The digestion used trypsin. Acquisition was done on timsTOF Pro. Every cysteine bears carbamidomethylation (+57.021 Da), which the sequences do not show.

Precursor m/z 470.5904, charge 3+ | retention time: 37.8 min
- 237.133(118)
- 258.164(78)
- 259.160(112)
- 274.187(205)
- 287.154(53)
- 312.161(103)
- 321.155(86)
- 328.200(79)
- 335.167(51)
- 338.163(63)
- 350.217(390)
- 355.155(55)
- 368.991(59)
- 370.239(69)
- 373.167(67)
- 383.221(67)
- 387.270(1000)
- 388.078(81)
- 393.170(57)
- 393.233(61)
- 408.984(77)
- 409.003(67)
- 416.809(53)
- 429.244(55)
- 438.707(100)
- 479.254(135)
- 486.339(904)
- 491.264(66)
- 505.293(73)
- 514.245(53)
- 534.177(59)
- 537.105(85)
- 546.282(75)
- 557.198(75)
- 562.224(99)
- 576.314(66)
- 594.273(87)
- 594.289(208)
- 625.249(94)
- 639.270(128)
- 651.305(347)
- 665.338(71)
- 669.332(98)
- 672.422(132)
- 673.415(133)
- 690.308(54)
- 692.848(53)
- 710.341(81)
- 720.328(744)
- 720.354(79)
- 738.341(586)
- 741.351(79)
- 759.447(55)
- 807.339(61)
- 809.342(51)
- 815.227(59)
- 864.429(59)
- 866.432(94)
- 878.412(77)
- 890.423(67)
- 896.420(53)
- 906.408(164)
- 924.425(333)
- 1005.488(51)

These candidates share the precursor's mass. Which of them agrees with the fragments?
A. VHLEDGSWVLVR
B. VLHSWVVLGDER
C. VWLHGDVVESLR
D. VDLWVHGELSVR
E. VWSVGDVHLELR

A

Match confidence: firm, 98%
Marked peaks: b2 at 237.133 | y2 at 274.187 | y5-NH3++ at 328.200 | b3 at 350.217 | y3-NH3 at 370.239 | y3 at 387.270 | b4 at 479.254 | y4 at 486.339 | b5 at 594.289 | b6 at 651.305 | y5 at 672.422 | a7 at 710.341 | b7-H2O at 720.328 | b7 at 738.341 | y6 at 759.447 | a8 at 896.420 | b8-H2O at 906.408 | b8 at 924.425 | b9-H2O at 1005.488